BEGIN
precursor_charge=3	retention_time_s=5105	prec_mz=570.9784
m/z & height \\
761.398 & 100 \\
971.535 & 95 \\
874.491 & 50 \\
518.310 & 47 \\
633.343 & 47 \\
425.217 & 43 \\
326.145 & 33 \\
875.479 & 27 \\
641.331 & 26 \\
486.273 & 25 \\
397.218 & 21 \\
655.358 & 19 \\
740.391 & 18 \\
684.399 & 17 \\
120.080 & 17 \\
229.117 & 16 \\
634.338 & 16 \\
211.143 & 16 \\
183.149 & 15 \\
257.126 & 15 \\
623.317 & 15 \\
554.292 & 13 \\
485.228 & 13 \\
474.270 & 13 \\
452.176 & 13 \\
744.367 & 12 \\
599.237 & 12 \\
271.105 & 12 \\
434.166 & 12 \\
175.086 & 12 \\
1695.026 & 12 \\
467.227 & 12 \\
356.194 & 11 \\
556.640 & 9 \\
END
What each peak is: y4 (518.310); y5 (633.343); y6 (761.398); y7 (874.491); y8 (971.535); y8(2+) (486.273); b2 (229.117); b5 (485.228); b7 (641.331); b8 (740.391); y6-NH3 (744.367); b5-H2O (467.227); b7-H2O (623.317); internal PL-CO (183.149); internal PL (211.143); internal AGQ (257.126); internal VAGQ (356.194)
Possible peptides:
- EVAGQVGVPLQDLMVR [99%]
Modifications: none | Formula: C74H127N21O23S | Explained intensity: 64% | Cleavages seen: 8 of 15 | Protein match: Aspartyl aminopeptidase (Dnpep, A6JW17) | Protein positions: 398-413 | Measured neutral mass: 1709.913 Da | Order not fixed by the main ion series: E1-V2, A3-Q5, V6-G7, L13-R16

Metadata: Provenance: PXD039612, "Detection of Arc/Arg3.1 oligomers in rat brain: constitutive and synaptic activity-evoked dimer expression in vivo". Origin (species): Rattus norvegicus. For digestion, trypsin was used. Instrument = Orbitrap Exploris 480; fragmentation = HCD.